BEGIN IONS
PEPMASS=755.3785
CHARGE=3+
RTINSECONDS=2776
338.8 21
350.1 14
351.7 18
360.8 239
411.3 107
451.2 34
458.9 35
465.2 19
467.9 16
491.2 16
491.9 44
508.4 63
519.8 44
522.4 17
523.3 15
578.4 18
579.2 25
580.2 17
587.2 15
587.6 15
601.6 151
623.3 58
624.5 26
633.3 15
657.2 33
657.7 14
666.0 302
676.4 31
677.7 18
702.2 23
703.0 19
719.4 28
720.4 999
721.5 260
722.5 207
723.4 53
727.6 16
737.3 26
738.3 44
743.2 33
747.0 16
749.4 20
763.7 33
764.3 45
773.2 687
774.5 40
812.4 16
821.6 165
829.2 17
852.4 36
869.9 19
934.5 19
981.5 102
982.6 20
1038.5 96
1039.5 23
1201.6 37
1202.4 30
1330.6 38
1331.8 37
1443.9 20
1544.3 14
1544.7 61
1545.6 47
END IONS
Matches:
1. (+304.21)-C(+57.02)LC(+57.02)NEGYELTPDGK(+304.21) | 99%
Molecular formula: C84[13C]14H156N20[15N]4O32S2
Calculated mass: 2263.1110 Da
Precursor mass error: +1.2 ppm
Matched intensity: 77%
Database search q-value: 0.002
Measured neutral mass: 2263.114 Da
Peak labels: 360.8 = y(4)++; 411.3 = y(5)++; 451.2 = y(1)+; 465.2 = b(1)+; 508.4 = y(2)+; 578.4 = b(2)+; 601.6 = b(7)++; 623.3 = y(3)+; 624.5 = y(3)+ 13C; 666.0 = b(8)++; 720.4 = y(4)+; 721.5 = y(4)+ 13C; 738.3 = b(3)+; 773.2 = b(10)++; 821.6 = y(5)+ or b(11)++; 852.4 = b(4)+; 981.5 = b(5)+; 982.6 = b(5)+ 13C; 1038.5 = b(6)+; 1039.5 = b(6)+ 13C; 1201.6 = b(7)+; 1330.6 = b(8)+; 1331.8 = b(8)+ 13C; 1544.7 = b(10)+; 1545.6 = b(10)+ 13C

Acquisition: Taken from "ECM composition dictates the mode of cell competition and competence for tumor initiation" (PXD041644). Origin (species): Mus musculus. Recorded for this sample: material: dermis. The proteins were cleaved with trypsin. The instrument in this experiment was Orbitrap Fusion Lumos; ions were fragmented by CID. Fragment tolerance: 0.5 m/z.